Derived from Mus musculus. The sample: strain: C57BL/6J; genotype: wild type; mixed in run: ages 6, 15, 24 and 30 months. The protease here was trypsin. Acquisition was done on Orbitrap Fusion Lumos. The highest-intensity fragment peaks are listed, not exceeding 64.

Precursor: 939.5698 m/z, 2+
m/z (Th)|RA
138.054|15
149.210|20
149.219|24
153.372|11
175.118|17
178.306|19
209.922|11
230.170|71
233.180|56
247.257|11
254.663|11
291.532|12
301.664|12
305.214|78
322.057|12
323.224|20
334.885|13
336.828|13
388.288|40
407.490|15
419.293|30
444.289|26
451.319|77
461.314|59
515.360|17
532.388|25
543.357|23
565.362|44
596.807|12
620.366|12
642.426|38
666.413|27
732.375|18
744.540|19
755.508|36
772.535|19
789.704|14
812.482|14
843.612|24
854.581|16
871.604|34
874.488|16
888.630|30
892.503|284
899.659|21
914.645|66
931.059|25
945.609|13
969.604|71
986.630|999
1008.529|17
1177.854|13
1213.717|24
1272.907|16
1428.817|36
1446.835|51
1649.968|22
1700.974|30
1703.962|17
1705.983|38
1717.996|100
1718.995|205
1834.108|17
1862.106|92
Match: [+304.2071]-RVVIVDPETNK[+304.2071]
Confidence in the match: almost certain, 99%
Mods: a TMTpro tag on the N-terminus and a TMTpro tag on K11
Calculated mass: 1877.1231 Da
Precursor error: +1.0 ppm
Matched intensity: 59%
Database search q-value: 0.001
Measured neutral mass: 1877.125 Da
Marked peaks:
305.214  tag ion
451.319  y1
461.314  b1
532.388  a2
543.357  b2-17
565.362  y2
642.426  b3-17
666.413  y3
744.540  a4
755.508  b4-17
772.535  b4
843.612  a5
854.581  b5-17
871.604  b5
874.488  y5-18
892.503  y5
931.059  parent-17(2+)
969.604  b6-17
986.630  b6